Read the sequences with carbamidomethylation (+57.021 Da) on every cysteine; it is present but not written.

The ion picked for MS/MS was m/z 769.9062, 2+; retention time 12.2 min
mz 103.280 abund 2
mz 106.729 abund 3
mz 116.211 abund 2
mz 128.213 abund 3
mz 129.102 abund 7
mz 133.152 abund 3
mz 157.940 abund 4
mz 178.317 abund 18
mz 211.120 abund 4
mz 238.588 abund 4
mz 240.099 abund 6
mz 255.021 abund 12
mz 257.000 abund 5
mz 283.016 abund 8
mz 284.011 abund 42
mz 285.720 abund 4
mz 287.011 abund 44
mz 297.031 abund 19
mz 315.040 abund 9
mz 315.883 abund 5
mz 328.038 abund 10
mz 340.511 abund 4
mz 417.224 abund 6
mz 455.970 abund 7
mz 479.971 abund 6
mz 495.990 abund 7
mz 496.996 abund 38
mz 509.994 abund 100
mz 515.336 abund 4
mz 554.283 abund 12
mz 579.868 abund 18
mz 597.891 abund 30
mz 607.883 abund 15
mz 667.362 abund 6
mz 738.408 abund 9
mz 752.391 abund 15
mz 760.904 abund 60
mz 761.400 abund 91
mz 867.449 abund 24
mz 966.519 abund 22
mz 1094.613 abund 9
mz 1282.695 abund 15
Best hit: QQSTKVEALHQNR (0.99)
PTMs: none
Error: +1.1 ppm
Bond coverage: 8 of 12
From protein: Zinc finger protein 346 (ZNF346, Q9UL40)
Position in protein: 166-178
Organism: Homo sapiens
Interpreted peaks: 240.099 is b2-NH3 | 417.224 is y3 | 554.283 is y4 | 667.362 is y5 | 738.408 is y6 | 760.904 is precursor-H2O^2 | 761.400 is precursor-NH3^2 | 867.449 is y7 | 966.519 is y8 | 1094.613 is y9 | 1282.695 is y11

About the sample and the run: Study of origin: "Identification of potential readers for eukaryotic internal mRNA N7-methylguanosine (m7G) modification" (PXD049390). Organism(s): Homo sapiens. Experimental condition: strain: HepG2; material: cell lysate; extract: biotinylated RNA probe streptavidin pull-down; fraction: gel band 05. The digesting enzyme was trypsin. The mass spectrometer used for acquisition was Orbitrap Fusion Lumos.